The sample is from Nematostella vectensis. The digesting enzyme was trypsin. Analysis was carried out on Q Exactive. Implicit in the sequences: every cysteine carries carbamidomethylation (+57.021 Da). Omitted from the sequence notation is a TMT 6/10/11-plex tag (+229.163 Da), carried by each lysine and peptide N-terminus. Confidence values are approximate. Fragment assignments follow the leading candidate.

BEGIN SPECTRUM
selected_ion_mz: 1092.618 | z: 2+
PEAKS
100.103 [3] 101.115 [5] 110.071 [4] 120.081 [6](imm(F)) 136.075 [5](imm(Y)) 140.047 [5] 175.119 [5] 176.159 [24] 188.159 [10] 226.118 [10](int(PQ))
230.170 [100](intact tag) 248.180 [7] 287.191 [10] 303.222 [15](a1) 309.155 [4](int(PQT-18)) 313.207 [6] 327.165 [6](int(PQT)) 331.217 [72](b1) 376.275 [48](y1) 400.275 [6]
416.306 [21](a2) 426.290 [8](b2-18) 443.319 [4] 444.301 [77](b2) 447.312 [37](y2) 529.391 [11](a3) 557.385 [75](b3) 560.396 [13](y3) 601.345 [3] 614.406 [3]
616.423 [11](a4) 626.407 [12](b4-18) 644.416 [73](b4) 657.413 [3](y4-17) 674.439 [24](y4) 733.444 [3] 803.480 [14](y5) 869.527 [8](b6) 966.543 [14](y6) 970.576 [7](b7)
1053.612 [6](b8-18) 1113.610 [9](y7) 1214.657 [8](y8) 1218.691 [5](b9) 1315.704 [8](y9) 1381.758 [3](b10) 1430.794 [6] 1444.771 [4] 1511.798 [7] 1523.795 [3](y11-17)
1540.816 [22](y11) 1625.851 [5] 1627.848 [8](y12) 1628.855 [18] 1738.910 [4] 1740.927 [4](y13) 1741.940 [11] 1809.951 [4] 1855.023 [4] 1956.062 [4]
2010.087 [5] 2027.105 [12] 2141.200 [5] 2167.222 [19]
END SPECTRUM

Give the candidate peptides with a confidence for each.
TILSPQTTFYENLAK
Posterior probability: 99%
Could also be: none in contention

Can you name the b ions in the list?
b1, b2, b3, b4, b6, b7, b9 and b10.